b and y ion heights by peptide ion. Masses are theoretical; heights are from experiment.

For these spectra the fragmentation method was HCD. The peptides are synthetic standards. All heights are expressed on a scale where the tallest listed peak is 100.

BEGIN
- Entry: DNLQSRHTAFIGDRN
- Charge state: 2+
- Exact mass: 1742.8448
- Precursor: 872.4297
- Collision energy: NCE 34
133.061 19 <y1>
230.077 48 <b2>
289.162 76 <y2>
343.161 19 <b3>
461.210 14 <y4>
476.733 14 <b8²⁺>
512.252 19 <b9²⁺>
585.786 10 <b10²⁺>
637.323 24 <y11²⁺>
642.328 14 <b11²⁺>
701.353 24 <y12²⁺>
714.353 24 <b6>
721.363 10 <y6>
757.895 38 <y13²⁺>
792.400 29 <y7>
806.403 100 <b14²⁺>
814.916 100 <y14²⁺>
851.412 19 <b7>
893.448 14 <y8>
1030.506 24 <y9>
1273.640 48 <y11>
1455.698 14 <b13>
END

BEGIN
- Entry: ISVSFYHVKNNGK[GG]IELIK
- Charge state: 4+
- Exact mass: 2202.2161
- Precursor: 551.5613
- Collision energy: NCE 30
147.113 24 <y1>
201.123 24 <b2>
260.197 7 <y2>
373.281 6 <y3>
502.324 5 <y4>
502.963 3 <y12³⁺>
557.318 4 <y13³⁺>
606.340 16 <y14³⁺>
615.408 10 <y5>
635.351 52 <y15³⁺>
635.878 10 <y10²⁺>
668.374 53 <y16³⁺>
685.412 15 <y11²⁺>
697.385 100 <y17³⁺>
753.941 33 <y12²⁺>
835.473 24 <y13²⁺>
909.007 16 <y14²⁺>
914.567 5 <y7>
915.979 6 <b15²⁺>
952.523 75 <y15²⁺>
972.521 4 <b16²⁺>
1142.653 4 <y9>
1270.748 4 <y10>
END

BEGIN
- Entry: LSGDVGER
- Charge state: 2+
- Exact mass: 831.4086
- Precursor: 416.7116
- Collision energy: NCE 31
175.119 17 <y1>
201.123 14 <b2>
361.183 13 <y3>
373.172 2 <b4>
460.251 55 <y4>
575.278 8 <y5>
632.300 62 <y6>
719.332 100 <y7>
END

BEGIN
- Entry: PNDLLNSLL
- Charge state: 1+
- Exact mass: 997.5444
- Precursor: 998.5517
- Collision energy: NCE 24
212.103 4 <b2>
327.130 19 <b3>
440.214 46 <b4>
446.261 2 <y4>
553.298 78 <b5>
559.345 10 <y5>
667.341 53 <b6>
672.429 6 <y6>
754.373 54 <b7>
787.456 5 <y7>
867.457 100 <b8>
901.499 2 <y8>
END

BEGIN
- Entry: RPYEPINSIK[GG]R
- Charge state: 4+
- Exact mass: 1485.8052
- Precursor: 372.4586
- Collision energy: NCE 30
175.119 35 <y1>
254.161 62 <b2>
265.674 2 <y3²⁺>
273.637 3 <b4²⁺>
309.190 3 <y4²⁺>
417.224 100 <b3>
422.754 2 <y6²⁺>
471.280 16 <y7²⁺>
530.341 20 <y3>
546.267 70 <b4>
617.373 42 <y4>
643.320 12 <b5>
731.416 90 <y5>
756.404 3 <b6>
844.500 25 <y6>
END

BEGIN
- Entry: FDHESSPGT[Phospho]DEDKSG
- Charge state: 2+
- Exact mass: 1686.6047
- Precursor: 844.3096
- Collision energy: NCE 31
291.166 37 <y3>
400.162 100 <b3>
406.193 21 <y4>
529.204 76 <b4>
535.236 27 <y5>
616.236 62 <b5>
650.263 46 <y6>
703.268 98 <b6>
713.262 38 <y13²⁺>
806.794 15 <b14²⁺>
857.342 20 <b8>
985.351 63 <y9>
1072.383 13 <y10>
1159.415 18 <y11>
END

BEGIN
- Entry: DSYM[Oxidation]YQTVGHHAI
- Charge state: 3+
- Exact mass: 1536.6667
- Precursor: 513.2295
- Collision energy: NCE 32
132.102 25 <y1>
203.066 42 <b2>
203.139 11 <y2>
267.643 9 <y5²⁺>
317.177 5 <y6²⁺>
340.198 64 <y3>
366.130 18 <b3>
367.701 3 <y7²⁺>
431.730 6 <y8²⁺>
477.257 16 <y4>
513.165 18 <b4>
534.278 100 <y5>
586.779 40 <y10²⁺>
633.347 35 <y6>
668.311 18 <y11²⁺>
676.228 8 <b5>
734.394 63 <y7>
862.453 12 <y8>
1025.516 27 <y9>
END

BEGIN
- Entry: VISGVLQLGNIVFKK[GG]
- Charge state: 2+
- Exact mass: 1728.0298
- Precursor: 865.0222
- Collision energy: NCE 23
213.160 7 <b2>
261.156 28 <y1>
357.213 13 <b4>
389.251 42 <y2>
456.282 33 <b5>
536.319 44 <y3>
569.366 28 <b6>
635.388 36 <y4>
697.424 29 <b7>
715.430 18 <y12²⁺>
748.472 8 <y5>
758.946 86 <y13²⁺>
810.508 53 <b8>
815.488 9 <y14²⁺>
862.515 19 <y6>
867.530 9 <b9>
919.536 100 <y7>
981.573 12 <b10>
1032.620 46 <y8>
1094.657 30 <b11>
1160.679 42 <y9>
1193.725 27 <b12>
1273.763 52 <y10>
1340.794 23 <b13>
1468.889 7 <b14>
1516.885 12 <y13>
END

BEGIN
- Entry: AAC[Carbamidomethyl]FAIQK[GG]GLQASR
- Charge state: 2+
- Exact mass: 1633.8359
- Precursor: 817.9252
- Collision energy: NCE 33
143.081 5 <b2>
175.119 7 <y1>
262.151 12 <y2>
303.112 47 <b3>
333.188 19 <y3>
450.181 23 <b4>
461.247 20 <y4>
501.278 2 <y8²⁺>
521.218 29 <b5>
557.820 3 <y9²⁺>
574.331 7 <y5>
593.339 3 <y10²⁺>
631.352 70 <y6>
634.302 8 <b6>
666.873 4 <y11²⁺>
746.888 4 <y12²⁺>
762.360 3 <b7>
873.490 56 <y7>
1001.549 100 <y8>
1004.498 3 <b8>
1114.633 77 <y9>
1185.670 64 <y10>
1332.738 29 <y11>
1492.769 5 <y12>
END